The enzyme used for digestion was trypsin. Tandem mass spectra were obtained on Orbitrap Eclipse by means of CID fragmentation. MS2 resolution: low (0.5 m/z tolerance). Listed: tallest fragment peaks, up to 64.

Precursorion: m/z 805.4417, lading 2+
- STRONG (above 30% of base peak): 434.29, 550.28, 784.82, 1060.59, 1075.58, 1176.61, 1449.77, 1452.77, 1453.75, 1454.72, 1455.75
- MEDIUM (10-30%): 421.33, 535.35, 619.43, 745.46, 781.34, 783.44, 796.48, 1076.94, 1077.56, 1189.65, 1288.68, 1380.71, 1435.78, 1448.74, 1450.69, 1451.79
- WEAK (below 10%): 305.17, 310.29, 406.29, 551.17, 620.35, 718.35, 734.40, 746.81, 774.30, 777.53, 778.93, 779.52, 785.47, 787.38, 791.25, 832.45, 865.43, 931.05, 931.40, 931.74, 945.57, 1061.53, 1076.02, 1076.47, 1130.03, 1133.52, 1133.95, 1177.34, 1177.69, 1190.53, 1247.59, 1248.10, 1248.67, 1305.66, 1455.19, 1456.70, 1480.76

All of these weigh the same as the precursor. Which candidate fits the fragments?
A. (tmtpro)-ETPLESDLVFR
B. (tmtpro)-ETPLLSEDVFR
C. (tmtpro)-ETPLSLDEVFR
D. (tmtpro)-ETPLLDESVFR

C, (tmtpro)-ETPLSLDEVFR. The number of matched b and y ions is 11 for A, 11 for B, 14 for C and 10 for D.

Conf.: almost certain, 99%
Annotation: 305.17 is y2-NH3, 406.29 is a1, 421.33 is y3, 434.29 is b1, 535.35 is b2, 550.28 is y4, 551.17 is y4 13C, 745.46 is b4, 796.48 is precursor-H2O++, 832.45 is b5, 865.43 is y7, 945.57 is b6, 1060.59 is b7, 1061.53 is b7 13C, 1075.58 is y9, 1176.61 is y10, 1189.65 is b8, 1190.53 is b8 13C, 1288.68 is b9, 1435.78 is b10